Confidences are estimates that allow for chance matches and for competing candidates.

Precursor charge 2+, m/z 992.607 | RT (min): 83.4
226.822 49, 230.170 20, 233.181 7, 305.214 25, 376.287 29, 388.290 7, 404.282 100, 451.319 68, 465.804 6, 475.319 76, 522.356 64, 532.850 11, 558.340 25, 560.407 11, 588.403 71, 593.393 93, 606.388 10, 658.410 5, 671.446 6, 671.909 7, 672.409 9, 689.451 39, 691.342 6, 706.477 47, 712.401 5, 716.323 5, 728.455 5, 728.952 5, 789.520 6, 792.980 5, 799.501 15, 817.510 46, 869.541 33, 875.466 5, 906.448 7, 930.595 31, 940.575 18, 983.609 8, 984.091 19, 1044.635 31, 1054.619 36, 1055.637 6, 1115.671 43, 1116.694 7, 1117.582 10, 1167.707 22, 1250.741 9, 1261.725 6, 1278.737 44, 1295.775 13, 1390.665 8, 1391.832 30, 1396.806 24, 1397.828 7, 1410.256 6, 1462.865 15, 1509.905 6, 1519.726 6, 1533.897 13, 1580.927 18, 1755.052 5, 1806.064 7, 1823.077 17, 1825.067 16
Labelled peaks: 451.319 (y1) | 522.356 (y2) | 593.393 (y3) | 706.477 (y4) | 869.541 (y5) | 940.575 (y6) | 1054.619 (y7) | 1167.707 (y8) | 1396.806 (y10) | 1509.905 (y11) | 1580.927 (y12) | 404.282 (b1) | 475.319 (b2) | 588.403 (b3) | 689.451 (b4) | 817.510 (b5) | 930.595 (b6) | 1044.635 (b7) | 1115.671 (b8) | 1278.737 (b9) | 1391.832 (b10) | 1462.865 (b11) | 1533.897 (b12) | 671.446 (b4-H2O) | 799.501 (b5-H2O) | 376.287 (a1) | 560.407 (a3) | 1250.741 (a9) | 983.609 (precursor-H2O^2+) | 984.091 (precursor-NH3^2+) | 305.214 (whole tag)
Proposed peptides:
#1 (tmtpro)-VAITQLNAYIAAK(tmtpro) (0.99)
PTMs: a TMTpro tag on the N-terminus and a TMTpro tag on K13
Calculated mass: 1983.2014 Da
Intensity explained: 77%
Bond coverage: 12 of 12
Protein: Glycine--tRNA ligase (glyQS, Q6MNT9)
Residues: 428-440
Organism: Bdellovibrio bacteriovorus
Measured neutral mass: 1983.199 Da
Order not shown by the fragments: none

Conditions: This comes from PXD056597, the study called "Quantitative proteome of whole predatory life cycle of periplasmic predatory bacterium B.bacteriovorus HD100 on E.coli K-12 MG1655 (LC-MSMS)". The sample analysed here came from Bdellovibrio bacteriovorus HD100. The sample: strain: HD100 and K-12 MG1655; material: cell pellet; genotype: wild type; medium: Ca/HEPES buffer. The digest was prepared with trypsin. Source instrument: Orbitrap Fusion Lumos.